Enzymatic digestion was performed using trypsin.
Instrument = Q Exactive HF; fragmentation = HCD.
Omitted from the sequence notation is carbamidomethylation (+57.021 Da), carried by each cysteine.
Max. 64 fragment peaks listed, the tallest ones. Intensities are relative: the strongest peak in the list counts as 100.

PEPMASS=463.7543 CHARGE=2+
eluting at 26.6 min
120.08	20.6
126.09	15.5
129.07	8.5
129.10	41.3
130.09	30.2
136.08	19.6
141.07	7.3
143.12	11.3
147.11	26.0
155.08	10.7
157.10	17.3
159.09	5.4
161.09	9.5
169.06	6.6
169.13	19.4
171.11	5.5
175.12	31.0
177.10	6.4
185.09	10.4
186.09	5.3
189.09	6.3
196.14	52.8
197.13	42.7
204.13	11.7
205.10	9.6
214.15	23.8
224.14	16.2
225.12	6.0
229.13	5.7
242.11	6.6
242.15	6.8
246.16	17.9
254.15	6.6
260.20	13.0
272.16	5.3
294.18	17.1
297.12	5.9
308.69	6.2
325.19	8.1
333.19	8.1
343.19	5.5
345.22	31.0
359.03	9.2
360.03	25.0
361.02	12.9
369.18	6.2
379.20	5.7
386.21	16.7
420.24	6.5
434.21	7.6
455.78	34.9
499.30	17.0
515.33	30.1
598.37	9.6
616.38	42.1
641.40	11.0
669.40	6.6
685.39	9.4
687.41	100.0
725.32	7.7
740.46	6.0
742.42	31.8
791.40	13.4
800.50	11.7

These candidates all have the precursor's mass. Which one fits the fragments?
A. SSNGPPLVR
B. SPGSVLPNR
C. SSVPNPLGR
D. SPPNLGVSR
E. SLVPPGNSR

B, SPGSVLPNR.

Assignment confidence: 0.99
Matched peaks:
m/z 157.10: a2
m/z 175.12: y1
m/z 185.09: b2
m/z 242.11: b3
m/z 369.18: y3-NH3
m/z 386.21: y3
m/z 420.24: y8++
m/z 499.30: y4
m/z 598.37: y5
m/z 685.39: y6
m/z 742.42: y7